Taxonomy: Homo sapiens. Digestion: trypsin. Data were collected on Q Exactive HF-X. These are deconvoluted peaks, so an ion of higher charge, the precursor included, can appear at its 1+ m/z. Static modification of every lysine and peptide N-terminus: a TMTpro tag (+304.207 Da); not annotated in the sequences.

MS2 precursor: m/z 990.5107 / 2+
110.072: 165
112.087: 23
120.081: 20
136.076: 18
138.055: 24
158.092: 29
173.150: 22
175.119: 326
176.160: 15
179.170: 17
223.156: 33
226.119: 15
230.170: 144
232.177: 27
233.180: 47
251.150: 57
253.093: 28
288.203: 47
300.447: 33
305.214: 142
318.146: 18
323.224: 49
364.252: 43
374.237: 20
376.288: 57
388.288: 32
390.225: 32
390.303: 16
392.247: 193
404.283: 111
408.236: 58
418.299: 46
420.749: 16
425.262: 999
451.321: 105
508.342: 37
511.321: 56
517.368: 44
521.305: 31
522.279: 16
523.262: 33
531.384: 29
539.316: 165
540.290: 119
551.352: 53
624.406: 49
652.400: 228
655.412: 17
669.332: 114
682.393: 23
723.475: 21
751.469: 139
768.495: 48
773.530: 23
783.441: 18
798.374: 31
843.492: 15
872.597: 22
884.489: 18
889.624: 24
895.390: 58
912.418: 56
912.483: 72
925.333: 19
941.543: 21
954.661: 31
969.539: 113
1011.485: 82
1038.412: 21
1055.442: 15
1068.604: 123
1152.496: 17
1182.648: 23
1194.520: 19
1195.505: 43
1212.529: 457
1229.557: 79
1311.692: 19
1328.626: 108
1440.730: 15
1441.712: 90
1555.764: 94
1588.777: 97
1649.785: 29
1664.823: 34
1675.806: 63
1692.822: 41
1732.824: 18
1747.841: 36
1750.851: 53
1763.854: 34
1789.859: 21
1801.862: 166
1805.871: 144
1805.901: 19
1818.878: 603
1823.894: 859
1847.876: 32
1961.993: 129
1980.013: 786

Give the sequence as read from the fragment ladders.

The neutral mass calculated from the precursor m/z 990.5107 and charge 2+ is 1979.007 Da.

y series read C-terminus first; origin at water plus a proton (19.018):
y1 175.119: +156.101 = R
y2 288.203: +113.084 = L/I
y3 425.262: +137.059 = H
y4 540.290: +115.028 = D
y5 669.332: +129.042 = E
y6 798.374: +129.042 = E
y7 912.418: +114.044 = N
y8 1011.485: +99.067 = V
y(n) 1229.557: +218.072 = possibly A + M(+15.99), or M + S
y(n) 1328.626: +99.069 = V
y(n) 1441.712: +113.086 = L/I
y(n) 1588.777: +147.065 = F
Taking the last y ion from MH+ leaves 391.24 = S with the terminal +304.21

For the b series, read from the N-terminus and start from a proton (1.007):
b1 392.247: +391.240 = S with the terminal +304.21
b2 539.316: +147.069 = F
b3 652.400: +113.084 = L/I
b4 751.469: +99.069 = V
b(n) 969.539: +218.070 = possibly A + M(+15.99), or M + S
b(n) 1068.604: +99.065 = V
b(n) 1182.648: +114.044 = N
b(n) 1311.692: +129.044 = E
b(n) 1440.730: +129.038 = E
b(n) 1555.764: +115.034 = D
b(n) 1692.822: +137.058 = H
b(n) 1805.901: +113.079 = L/I
Interval from the last b ion to the full peptide (MH+ less H2O): 156.10 = R

Combined: SFLV[218.070 Da]VNEEDHLR. These steps give only the mass of each gap. Any L could be I.

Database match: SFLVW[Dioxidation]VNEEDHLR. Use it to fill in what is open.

W[Dioxidation] weighs 218.069, for the gap of 218.070.
Its calculated mass is 1979.007 Da, and the precursor gives 1979.007.

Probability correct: 0.90
Peak labels:
ion	m/z
y1 +R	175.119
y2 +L	288.203
y3 +H	425.262
y4 +D	540.290
y5 +E	669.332
y6 +E	798.374
y7 +N	912.418
y8 +V	1011.485
y9 +W[Dioxidation]	1229.557
y10 +V	1328.626
y11 +L	1441.712
y12 +F	1588.777
b1 +S	392.247
b2 +F	539.316
b3 +L	652.400
b4 +V	751.469
b5 +W[Dioxidation]	969.539
b6 +V	1068.604
b7 +N	1182.648
b8 +E	1311.692
b9 +E	1440.730
b10 +D	1555.764
b11 +H	1692.822
b12 +L	1805.901
y1-NH3	158.092
y3-NH3	408.236
y4-H2O	522.279
y4-NH3	523.262
y7-NH3	895.390
y9-NH3	1212.529
b2-H2O	521.305
b11-NH3	1675.806
a1	364.252
a2	511.321
a3	624.406
a4	723.475
a5	941.543
a11	1664.823
prec	1980.013
internal-HL-CO	223.156
internal-HL	251.150
internal-DH	253.093
internal-VW[Dioxidation]	318.146
imm H	110.072
imm R-NH3	112.087
imm F	120.081
whole tag	305.214